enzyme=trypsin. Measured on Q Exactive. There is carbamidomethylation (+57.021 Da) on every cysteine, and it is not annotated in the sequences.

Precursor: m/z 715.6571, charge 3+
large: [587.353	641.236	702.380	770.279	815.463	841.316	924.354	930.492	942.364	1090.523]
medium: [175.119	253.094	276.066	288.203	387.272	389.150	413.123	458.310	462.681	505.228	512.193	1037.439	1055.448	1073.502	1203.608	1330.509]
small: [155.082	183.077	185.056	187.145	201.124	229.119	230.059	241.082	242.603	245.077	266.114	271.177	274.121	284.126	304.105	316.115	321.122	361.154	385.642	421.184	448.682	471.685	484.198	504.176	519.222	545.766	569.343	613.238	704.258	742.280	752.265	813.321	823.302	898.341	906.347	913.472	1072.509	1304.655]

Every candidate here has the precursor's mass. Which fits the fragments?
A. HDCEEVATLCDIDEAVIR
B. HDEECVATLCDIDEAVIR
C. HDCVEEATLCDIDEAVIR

HDCVEEATLCDIDEAVIR, candidate C.

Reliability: almost certain, 99%
Fragment matches: 175.119 is y(1)+, 201.124 is int VE-CO, 229.119 is int VE, 245.077 is int DE, 253.094 is b(2)+, 271.177 is y(2)-NH3+, 274.121 is int LC, 276.066 is int DC, 288.203 is y(2)+, 316.115 is int DEA, 321.122 is b(5)++, 385.642 is b(6)++, 387.272 is y(3)+, 389.150 is int CVE, 413.123 is b(3)+, 458.310 is y(4)+, 462.681 is b(8)-H2O++, 471.685 is b(8)++, 484.198 is a(4)+, 504.176 is int DCVE, 512.193 is b(4)+, 519.222 is b(9)-H2O++, 545.766 is y(9)++, 569.343 is y(5)-H2O+, 587.353 is y(5)+, 613.238 is a(5)+, 641.236 is b(5)+, 702.380 is y(6)+, 742.280 is a(6)+, 752.265 is b(6)-H2O+, 770.279 is b(6)+, 813.321 is a(7)+, 815.463 is y(7)+, 823.302 is b(7)-H2O+, 841.316 is b(7)+, 913.472 is y(8)-NH3+, 924.354 is b(8)-H2O+, 930.492 is y(8)+, 942.364 is b(8)+, 1037.439 is b(9)-H2O+, 1055.448 is b(9)+, 1072.509 is y(9)-H2O+, 1073.502 is y(9)-NH3+, 1090.523 is y(9)+, 1203.608 is y(10)+, 1304.655 is y(11)+, 1330.509 is b(11)+